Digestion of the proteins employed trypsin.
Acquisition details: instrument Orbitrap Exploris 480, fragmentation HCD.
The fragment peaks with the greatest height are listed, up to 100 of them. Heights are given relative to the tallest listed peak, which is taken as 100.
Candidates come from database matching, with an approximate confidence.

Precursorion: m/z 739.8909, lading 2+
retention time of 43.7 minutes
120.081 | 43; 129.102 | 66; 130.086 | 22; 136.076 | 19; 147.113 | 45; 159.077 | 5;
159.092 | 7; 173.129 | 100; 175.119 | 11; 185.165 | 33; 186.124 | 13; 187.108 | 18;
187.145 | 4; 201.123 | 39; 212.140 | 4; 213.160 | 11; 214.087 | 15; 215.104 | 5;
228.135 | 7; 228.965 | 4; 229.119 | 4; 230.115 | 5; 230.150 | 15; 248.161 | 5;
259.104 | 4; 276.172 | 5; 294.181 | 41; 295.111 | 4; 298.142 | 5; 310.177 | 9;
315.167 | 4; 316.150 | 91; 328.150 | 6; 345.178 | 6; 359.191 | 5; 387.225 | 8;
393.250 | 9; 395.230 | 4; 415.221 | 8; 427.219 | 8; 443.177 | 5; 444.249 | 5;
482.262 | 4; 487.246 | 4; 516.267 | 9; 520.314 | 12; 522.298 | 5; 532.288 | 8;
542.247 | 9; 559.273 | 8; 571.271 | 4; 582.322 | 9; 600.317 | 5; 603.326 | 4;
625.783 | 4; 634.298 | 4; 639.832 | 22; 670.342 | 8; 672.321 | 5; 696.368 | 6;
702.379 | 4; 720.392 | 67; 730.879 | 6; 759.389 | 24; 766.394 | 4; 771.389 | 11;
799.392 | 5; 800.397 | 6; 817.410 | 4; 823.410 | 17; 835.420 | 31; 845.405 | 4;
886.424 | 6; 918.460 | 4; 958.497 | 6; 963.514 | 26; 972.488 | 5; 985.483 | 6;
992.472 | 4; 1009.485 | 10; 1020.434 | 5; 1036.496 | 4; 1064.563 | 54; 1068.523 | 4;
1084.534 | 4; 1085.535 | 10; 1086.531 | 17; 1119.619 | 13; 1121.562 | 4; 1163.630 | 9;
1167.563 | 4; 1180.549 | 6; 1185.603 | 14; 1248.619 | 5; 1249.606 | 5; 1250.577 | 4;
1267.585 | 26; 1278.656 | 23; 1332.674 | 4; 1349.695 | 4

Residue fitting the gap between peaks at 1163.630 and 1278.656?
Delta = 115.026; match: aspartate (D) (residue mass 115.027).

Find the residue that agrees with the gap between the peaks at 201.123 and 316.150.
Gap of 115.027 observed, consistent with residue mass 115.027 for aspartate (D).

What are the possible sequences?
SIDVTKDPTEVFK
Chance of being right: 99%

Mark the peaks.
| m/z | ion |
|---|---|
| 173.129 | a2 |
| 316.150 | b3 |
| 720.392 | y6 |
| 129.102 | y1-H2O |
| 1064.563 | y9 |
| 147.113 | y1 |
| 120.081 | Imm-F |
| 294.181 | y2 |
| 201.123 | b2 |
| 835.420 | y7 |
| 963.514 | y8 |
| 759.389 | b7 |
| 1278.656 | y11 |
| 130.086 | y1-NH3 |
| 639.832 | y11^2+ |
| 187.108 | int. DV-CO |
| 1086.531 | b10 |
| 230.150 | int. TK |
| 1185.603 | b11 |
| 393.250 | y3 |
| 582.322 | y10^2+ |
| 1163.630 | y10 |
| 516.267 | b5 |
| 415.221 | b4 |
| 427.219 | int. PTEV |
| 387.225 | a4 |
| 730.879 | precursor-H2O^2+ |
| 328.150 | int. PTE |
| 345.178 | int. TKD |
| 696.368 | y12^2+ |
| 215.104 | int. DV |
| 443.177 | int. DPTE |
| 522.298 | y4 |
| 298.142 | b3-H2O |
| 276.172 | y2-H2O |
| 1332.674 | b12 |
| 229.119 | int. ID |
| 482.262 | y8^2+ |
| 212.140 | int. TK-H2O |
| 1068.523 | b10-H2O |
| 817.410 | y7-H2O |
| 702.379 | y6-H2O |

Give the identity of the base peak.
Peak at m/z 173.129, assigned a2: the first 2 residues (SI), charge 1+, minus CO.